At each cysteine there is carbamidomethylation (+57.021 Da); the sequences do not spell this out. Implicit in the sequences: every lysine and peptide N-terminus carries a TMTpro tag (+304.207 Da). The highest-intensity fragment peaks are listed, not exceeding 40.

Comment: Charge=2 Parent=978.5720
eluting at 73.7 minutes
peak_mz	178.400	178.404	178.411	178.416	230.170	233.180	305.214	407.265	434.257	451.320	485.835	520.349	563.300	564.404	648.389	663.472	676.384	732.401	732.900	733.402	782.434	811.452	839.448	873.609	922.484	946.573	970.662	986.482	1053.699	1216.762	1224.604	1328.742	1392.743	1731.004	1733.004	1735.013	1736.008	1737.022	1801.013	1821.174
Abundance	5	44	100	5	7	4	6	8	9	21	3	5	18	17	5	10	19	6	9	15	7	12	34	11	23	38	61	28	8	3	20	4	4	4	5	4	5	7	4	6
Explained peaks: 451.320 y1; 564.404 y2; 663.472 y3; 873.609 y5; 970.662 y6; 485.835 y6 2+; 434.257 b1; 563.300 b2; 676.384 b3; 839.448 b4; 986.482 b5; 1392.743 b9; 1053.699 y7-CH4SO; 1216.762 y8-CH4SO; 922.484 b5-CH4SO; 1328.742 b9-CH4SO; 648.389 a3; 811.452 a4; 946.573 p-CH4SO 2+; 407.265 int PPLV; 520.349 int PPLVI; 305.214 whole tag
Candidate: EELYM[Oxidation]PPLVIK, probability 99%
Formula: C79[13C]14H152N14[15N]4O24S
Mass error: -0.2 ppm
Bond coverage: 9 of 10
Protein: Myoferlin (MYOF, Q9NZM1)
Protein's organism: Homo sapiens

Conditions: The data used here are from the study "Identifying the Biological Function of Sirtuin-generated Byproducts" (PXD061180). The sample under study is from Homo sapiens. Sample conditions: strain: HCT116; material: cell lysate; extract: soluble fraction after 48-58 °C heat gradient; multiplexed treatments: water control, O-acetyl-ADP-ribose, ADP-ribose, nicotinamide, NAD, AMP (1 mM each). The proteins underwent trypsin digestion. Spectra were recorded on Orbitrap Fusion Lumos using HCD fragmentation.